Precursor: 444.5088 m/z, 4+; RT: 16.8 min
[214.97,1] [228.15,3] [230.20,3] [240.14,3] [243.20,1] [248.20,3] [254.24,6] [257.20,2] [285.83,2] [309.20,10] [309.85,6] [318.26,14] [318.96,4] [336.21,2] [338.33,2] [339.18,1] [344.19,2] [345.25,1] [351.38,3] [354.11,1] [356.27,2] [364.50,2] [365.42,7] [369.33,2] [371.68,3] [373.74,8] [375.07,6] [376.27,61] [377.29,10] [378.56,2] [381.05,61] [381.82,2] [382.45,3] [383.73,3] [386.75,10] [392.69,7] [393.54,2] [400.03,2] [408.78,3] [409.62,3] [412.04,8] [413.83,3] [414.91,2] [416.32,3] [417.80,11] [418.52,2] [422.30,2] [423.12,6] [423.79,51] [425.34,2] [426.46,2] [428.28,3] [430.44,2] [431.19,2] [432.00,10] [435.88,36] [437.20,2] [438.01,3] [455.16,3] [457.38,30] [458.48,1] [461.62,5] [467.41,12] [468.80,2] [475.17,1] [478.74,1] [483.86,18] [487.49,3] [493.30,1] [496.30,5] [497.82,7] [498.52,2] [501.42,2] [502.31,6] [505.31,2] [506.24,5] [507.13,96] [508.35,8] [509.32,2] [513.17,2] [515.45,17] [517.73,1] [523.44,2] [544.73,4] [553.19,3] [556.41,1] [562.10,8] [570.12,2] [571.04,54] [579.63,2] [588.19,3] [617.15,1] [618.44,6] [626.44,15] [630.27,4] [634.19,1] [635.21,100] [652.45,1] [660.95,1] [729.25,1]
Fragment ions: 376.27: y1 +K(tmt), 507.13: y2 +M, 635.21: y3 +Q, 318.26: y3++, 432.00: y5++ +VQ, 455.16: b2 +K(tmt)P, 457.38: b6++, 571.04: b8++ +VQ, 377.29: y1 isotope
Peptide call: K(tmt)PDTIEVQQMK(tmt) (50%); or (tmt)-KPDTIEVQQMK(tmt) (40%)
Positional isomers that this scan does not fully resolve.
Measured neutral mass: 1774.006 Da

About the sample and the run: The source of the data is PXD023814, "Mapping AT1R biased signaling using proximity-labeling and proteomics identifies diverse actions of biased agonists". The sample analysed here came from Homo sapiens. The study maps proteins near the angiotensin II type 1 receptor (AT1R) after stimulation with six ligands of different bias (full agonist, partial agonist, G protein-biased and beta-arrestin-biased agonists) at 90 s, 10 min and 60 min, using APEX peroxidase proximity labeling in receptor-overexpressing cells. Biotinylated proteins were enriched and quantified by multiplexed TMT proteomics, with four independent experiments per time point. Experimental condition: material: cells (streptavidin-enriched proximity-labeled proteins); genotype: doxycycline-inducible AT1R-APEX overexpression; extract: biotin-streptavidin enrichment; method: TMT multiplexed labeling, Orbitrap. Cleaved with trypsin. Fragmentation technique: CID. Expect fragment mass errors of up to 0.5 m/z.